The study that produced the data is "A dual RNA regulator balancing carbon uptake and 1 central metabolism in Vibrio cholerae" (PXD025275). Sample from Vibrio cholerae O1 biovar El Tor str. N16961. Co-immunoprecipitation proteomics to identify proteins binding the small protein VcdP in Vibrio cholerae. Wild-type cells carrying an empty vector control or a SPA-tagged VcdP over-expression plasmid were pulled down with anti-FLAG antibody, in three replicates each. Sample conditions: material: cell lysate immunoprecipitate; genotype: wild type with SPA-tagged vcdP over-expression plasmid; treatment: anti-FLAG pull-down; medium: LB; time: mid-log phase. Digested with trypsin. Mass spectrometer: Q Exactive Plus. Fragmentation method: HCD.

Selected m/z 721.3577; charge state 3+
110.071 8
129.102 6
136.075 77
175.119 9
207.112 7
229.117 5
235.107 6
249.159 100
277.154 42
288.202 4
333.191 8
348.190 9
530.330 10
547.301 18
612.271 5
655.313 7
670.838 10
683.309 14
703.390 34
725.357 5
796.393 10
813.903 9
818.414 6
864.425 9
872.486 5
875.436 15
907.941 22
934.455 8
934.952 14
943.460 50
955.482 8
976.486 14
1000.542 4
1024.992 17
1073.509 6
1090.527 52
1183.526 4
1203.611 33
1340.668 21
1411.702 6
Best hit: IYASTTNAHINTGDGVGMALR (99%)
Modified residues: none | Formula: C91H148N28O31S | Calculated monoisotopic mass: 2161.0586 Da | Precursor mass error: -3.4 ppm | Observed mass: 2161.051 Da | Order taken from the database: T6-N7, G15-V16, G17-A19
Marked peaks:
| m/z | ion |
|---|---|
| 110.071 | imm(H) |
| 136.075 | imm(Y) |
| 175.119 | y1 |
| 207.112 | internal YA-CO |
| 235.107 | internal YA |
| 249.159 | a2 |
| 277.154 | b2 |
| 288.202 | y2 |
| 348.190 | b3 |
| 547.301 | y5 |
| 670.838 | y13^2 |
| 703.390 | y7 |
| 813.903 | y16^2 |
| 818.414 | y8 |
| 864.425 | y17^2 |
| 875.436 | y9 |
| 907.941 | y18^2 |
| 934.455 | y19-H2O^2 |
| 934.952 | y19-NH3^2 |
| 943.460 | y19^2 |
| 976.486 | y10 |
| 1024.992 | y20^2 |
| 1073.509 | y11-NH3 |
| 1090.527 | y11 |
| 1203.611 | y12 |
| 1340.668 | y13 |
| 1411.702 | y14 |